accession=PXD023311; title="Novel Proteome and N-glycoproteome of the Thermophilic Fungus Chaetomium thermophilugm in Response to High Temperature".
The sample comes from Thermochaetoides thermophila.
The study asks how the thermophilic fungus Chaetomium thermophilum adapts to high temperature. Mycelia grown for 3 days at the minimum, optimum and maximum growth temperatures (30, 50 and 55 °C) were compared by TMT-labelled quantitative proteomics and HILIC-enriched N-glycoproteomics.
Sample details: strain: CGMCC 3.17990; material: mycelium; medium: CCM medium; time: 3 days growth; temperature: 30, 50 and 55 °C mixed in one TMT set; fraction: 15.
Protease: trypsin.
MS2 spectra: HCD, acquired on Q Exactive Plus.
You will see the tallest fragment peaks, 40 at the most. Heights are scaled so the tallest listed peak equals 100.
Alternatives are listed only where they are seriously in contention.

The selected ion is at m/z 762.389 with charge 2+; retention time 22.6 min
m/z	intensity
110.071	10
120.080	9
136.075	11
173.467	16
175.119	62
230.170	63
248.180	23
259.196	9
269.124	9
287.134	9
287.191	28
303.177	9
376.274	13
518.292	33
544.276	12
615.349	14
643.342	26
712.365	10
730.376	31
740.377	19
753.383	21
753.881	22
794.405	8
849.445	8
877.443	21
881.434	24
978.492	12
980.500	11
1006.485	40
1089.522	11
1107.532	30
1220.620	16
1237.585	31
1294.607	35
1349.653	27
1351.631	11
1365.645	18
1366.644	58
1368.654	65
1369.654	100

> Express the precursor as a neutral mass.
1522.763 Da [(m/z − 1.00728) × 2].

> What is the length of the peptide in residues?
Length: 11 residues.

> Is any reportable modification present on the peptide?
Yes, it carries a TMT 6/10/11-plex tag on the N-terminus and carbamidomethylation on C3.

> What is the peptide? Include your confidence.
(tmt)-GPC(cam)VSFETLER [0.99]

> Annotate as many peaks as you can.
175.119 = y1, 518.292 = y4, 794.405 = y6, 881.434 = y7, 980.500 = y8, 1237.585 = y10, 287.191 = b1, 544.276 = b3, 643.342 = b4, 730.376 = b5, 877.443 = b6, 1006.485 = b7, 1107.532 = b8, 1220.620 = b9, 1349.653 = b10, 287.134 = y2-NH3, 712.365 = b5-H2O, 1089.522 = b8-H2O, 259.196 = a1, 615.349 = a4, 849.445 = a6, 978.492 = a7, 753.383 = precursor-H2O^2, 753.881 = precursor-NH3^2, 120.080 = immonium F, 230.170 = cleaved tag

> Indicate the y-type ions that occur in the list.
y1, y4, y6, y7, y8 and y10.